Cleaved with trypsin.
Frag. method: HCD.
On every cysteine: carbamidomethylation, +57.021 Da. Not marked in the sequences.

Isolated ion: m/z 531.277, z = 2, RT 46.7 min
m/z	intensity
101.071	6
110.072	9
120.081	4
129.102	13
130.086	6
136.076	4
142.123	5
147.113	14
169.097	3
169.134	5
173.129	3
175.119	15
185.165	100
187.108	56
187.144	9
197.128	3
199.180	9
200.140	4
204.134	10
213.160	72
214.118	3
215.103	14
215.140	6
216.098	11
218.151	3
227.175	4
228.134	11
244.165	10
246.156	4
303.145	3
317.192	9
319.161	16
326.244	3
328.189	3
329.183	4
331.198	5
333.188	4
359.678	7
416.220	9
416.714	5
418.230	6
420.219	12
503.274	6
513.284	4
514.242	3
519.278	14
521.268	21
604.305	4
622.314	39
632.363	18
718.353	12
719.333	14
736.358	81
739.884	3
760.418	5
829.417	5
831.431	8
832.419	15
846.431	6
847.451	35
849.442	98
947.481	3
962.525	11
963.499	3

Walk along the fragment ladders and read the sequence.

A neutral mass of 1060.539 Da follows from the precursor at m/z 531.277 with charge 2+.

Start at 19.018 (water plus a proton) and follow the y series from the C-terminus:
y1 147.113: +128.095 = K
y2 244.165: +97.052 = P
y3 331.198: +87.033 = S
y4 418.230: +87.032 = S
y5 519.278: +101.048 = T
y6 632.363: +113.085 = L/I
y7 760.418: +128.055 = Q
y8 847.451: +87.033 = S
Gap from the last y ion to MH+: 214.10 = a gap, perhaps D + V

That gives [gap 214.10]SQLTSSPK; these steps do not settle the rest. I and L are not distinguished.

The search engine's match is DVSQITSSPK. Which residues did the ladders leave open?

214.10 = DV (calculated 214.095)
The peptide's calculated mass is 1060.540 Da.

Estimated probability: 99%
Identified fragments:
mz,ion
101.071,imm Q
129.102,y1-18
130.086,y1-17
147.113,y1
187.108,a2
215.103,b2
244.165,y2
329.183,internal SQI
331.198,y3
418.230,y4
519.278,y5
632.363,y6
760.418,y7
847.451,y8
Likely interfering peptide: VLLNTTSSAR/2 at m/z 531.30, with y1 175.119, b2 213.160, y2 246.156, b3 326.244, y3 333.188, y4 420.219, y5 521.268, y6 622.314, y7 736.358, y8 849.442, y9 962.525